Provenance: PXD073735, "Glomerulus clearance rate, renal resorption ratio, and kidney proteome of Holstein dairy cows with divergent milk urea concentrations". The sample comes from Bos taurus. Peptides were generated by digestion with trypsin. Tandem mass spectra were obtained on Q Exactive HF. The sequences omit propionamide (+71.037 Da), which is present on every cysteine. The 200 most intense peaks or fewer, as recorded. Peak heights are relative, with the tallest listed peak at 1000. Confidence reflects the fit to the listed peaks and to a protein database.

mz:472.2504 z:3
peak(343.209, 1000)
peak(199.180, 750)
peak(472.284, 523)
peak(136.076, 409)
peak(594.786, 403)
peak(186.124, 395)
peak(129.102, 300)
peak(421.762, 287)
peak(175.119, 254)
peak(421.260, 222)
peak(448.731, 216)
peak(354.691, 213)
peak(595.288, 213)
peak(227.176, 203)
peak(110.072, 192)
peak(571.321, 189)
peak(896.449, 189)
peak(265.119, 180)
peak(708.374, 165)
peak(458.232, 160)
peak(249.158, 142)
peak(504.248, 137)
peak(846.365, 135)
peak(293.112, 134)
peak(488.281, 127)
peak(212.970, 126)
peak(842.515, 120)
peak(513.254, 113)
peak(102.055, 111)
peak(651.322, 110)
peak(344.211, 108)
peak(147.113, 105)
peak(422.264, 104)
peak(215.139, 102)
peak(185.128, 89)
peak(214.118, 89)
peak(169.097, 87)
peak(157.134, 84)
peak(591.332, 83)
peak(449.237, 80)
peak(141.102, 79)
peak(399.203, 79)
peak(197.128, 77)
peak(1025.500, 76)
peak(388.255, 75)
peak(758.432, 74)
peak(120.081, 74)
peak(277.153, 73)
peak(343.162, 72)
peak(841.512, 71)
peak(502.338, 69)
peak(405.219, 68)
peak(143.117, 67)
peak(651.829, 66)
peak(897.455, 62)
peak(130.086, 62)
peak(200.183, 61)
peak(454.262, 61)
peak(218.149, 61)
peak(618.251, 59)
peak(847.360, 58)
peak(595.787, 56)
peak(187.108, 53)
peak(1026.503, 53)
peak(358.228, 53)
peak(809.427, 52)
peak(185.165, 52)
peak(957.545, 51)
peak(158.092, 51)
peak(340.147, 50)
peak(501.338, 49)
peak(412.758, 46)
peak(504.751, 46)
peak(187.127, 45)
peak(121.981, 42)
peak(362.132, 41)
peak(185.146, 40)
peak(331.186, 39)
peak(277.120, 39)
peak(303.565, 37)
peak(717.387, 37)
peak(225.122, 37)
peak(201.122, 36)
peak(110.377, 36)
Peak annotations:
| m/z | ion |
|---|---|
| 102.055 | E immonium |
| 110.072 | H immonium |
| 136.076 | Y immonium |
| 141.102 | internal PA-CO |
| 158.092 | y1-NH3 |
| 169.097 | internal PA |
| 175.119 | y1 |
| 199.180 | a2 |
| 200.183 | a2 isotope |
| 227.176 | b2 |
| 265.119 | internal YE-CO |
| 277.153 | y5-H2O^2 |
| 293.112 | internal YE |
| 343.209 | y3 |
| 344.211 | y3 isotope |
| 354.691 | y6^2 |
| 405.219 | y7^2 |
| 448.731 | y8^2 |
| 449.237 | y8^2 isotope |
| 458.232 | y4 |
| 504.248 | y9-H2O^2 |
| 504.751 | y9-H2O^2 isotope |
| 513.254 | y9^2 |
| 571.321 | y5 |
| 594.786 | y10^2 |
| 595.288 | y10^2 isotope |
| 595.787 | y10^2 2nd isotope |
| 651.322 | y11^2 |
| 651.829 | y11^2 isotope |
| 708.374 | y6 |
| 809.427 | y7 |
| 896.449 | y8 |
| 897.455 | y8 isotope |
| 1025.500 | y9 |
| 1026.503 | y9 isotope |
Best match: ILYESTHLDPAR
Match confidence: 0.99
Calculated mass: 1413.7252 Da; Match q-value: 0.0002; Source protein: Cytochrome c oxidase assembly protein COX20, mitochondrial (COX20, A0AAA9SKV5); Organism: Bos taurus; Neutral mass: 1413.729 Da